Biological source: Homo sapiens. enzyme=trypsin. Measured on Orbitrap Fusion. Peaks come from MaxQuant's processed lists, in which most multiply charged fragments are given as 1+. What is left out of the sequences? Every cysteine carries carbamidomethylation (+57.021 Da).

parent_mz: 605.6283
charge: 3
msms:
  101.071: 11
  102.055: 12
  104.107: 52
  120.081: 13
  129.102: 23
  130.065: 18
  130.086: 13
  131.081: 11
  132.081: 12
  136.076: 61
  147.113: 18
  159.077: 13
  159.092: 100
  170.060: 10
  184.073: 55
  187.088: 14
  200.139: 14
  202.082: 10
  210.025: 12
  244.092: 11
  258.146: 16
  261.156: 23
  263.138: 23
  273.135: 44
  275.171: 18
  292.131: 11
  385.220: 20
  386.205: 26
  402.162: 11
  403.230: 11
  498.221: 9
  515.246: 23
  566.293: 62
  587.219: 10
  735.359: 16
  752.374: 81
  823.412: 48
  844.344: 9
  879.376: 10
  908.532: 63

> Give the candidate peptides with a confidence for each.
ASQDINSYLSWFQQK
Reliability: almost certain
Close rivals: -

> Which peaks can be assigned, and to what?
101.071 -> imm(Q), 120.081 -> imm(F), 129.102 -> y1-H2O, 130.086 -> y1-NH3, 131.081 -> a2, 136.076 -> imm(Y), 147.113 -> y1, 159.077 -> b2, 159.092 -> imm(W), 258.146 -> y2-NH3, 275.171 -> y2, 385.220 -> y3-H2O, 386.205 -> y3-NH3, 402.162 -> b4, 403.230 -> y3, 498.221 -> b5-NH3, 515.246 -> b5, 823.412 -> y6, 879.376 -> b8

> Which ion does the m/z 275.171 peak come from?
m/z: 275.171 | Ion: y2 | Description: the last 2 residues (QK), charge 1+

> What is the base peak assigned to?
At m/z 159.092 the ion is imm(W), which denotes the immonium ion of tryptophan.